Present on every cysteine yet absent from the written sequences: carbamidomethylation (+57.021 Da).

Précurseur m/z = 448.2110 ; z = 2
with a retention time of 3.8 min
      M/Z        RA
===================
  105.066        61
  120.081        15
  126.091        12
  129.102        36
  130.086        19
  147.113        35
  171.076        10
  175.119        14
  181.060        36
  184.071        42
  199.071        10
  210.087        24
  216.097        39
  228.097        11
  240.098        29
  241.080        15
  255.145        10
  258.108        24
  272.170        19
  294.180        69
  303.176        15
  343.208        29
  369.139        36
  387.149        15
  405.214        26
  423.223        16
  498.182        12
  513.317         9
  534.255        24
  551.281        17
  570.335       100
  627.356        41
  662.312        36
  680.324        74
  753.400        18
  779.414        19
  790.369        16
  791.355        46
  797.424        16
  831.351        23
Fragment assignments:
147.113 → y1
294.180 → y2
423.223 → y3
551.281 → y4
680.324 → y5
216.097 → b2
129.102 → y1-H2O
130.086 → y1-NH3
405.214 → y3-H2O
534.255 → y4-NH3
662.312 → y5-H2O
790.369 → y6-H2O
791.355 → y6-NH3
199.071 → b2-NH3
369.139 → internal-EQE-H2O
387.149 → internal-EQE
120.081 → immonium F
Proposed peptides:
#1 SQEQEFK, high, 99%
Molecular formula: C38H58N10O15
Theoretical neutral mass: 894.4083 Da
Error: -1.0 ppm
Backbone bonds with an ion: 5 of 6

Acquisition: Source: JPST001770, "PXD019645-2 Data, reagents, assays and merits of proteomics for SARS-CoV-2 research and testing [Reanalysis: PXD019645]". Digestion of the proteins employed trypsin. The mass spectrometer was Orbitrap Fusion Lumos.